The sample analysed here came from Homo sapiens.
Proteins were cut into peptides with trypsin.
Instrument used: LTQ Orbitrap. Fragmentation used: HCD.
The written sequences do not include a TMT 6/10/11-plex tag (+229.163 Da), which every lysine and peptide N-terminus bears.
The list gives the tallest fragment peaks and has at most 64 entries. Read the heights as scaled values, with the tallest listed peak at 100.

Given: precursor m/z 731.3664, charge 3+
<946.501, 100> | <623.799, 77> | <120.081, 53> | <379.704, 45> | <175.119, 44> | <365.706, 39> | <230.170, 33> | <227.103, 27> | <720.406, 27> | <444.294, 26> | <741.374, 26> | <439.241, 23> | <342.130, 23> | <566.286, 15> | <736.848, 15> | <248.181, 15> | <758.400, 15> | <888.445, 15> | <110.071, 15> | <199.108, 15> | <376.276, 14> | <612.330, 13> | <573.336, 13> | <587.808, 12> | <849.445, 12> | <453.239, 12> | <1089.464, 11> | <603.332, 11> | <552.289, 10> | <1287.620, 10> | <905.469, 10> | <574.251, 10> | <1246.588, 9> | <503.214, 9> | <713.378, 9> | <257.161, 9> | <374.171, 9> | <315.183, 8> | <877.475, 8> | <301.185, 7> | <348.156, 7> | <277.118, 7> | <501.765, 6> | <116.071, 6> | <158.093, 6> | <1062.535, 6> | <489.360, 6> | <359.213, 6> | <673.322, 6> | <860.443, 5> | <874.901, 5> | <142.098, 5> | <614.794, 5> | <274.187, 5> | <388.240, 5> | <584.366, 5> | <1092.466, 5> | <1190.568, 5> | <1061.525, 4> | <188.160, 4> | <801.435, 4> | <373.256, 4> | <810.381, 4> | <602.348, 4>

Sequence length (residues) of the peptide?
Number of residues: 16.

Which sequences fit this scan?
ERNEFPEDPEFEAVVR (near certain, 99%)

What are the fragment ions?
175.119 y1, 274.187 y2, 373.256 y3, 444.294 y4, 573.336 y5, 720.406 y6, 849.445 y7, 946.501 y8, 1061.525 y9, 1190.568 y10, 1287.620 y11, 359.213 b1, 315.183 b3²⁺, 758.400 b4, 379.704 b4²⁺, 905.469 b5, 453.239 b5²⁺, 501.765 b6²⁺, 566.286 b7²⁺, 1246.588 b8, 623.799 b8²⁺, 736.848 b10²⁺, 810.381 b11²⁺, 874.901 b12²⁺, 158.093 y1-NH3, 257.161 y2-NH3, 612.330 b3-NH3, 741.374 b4-NH3, 888.445 b5-NH3, 614.794 b8-H2O²⁺, 877.475 a5, 199.108 int(PE-CO), 227.103 int(PE), 277.118 int(EF), 342.130 int(PED), 348.156 int(FEA), 374.171 int(EFP), 503.214 int(EFPE), 574.251 int(PEFEA), 673.322 int(PEFEAV), 120.081 immonium F, 230.170 whole tag

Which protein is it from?
Phosphatidylinositol 4-kinase type 2-alpha (PI4K2A, Q9BTU6), residues 100 to 115.

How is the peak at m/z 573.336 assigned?
The signal at m/z 573.336 corresponds to y5, namely the last 5 residues (EAVVR), charge 1+.

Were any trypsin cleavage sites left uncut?
1, located after R2.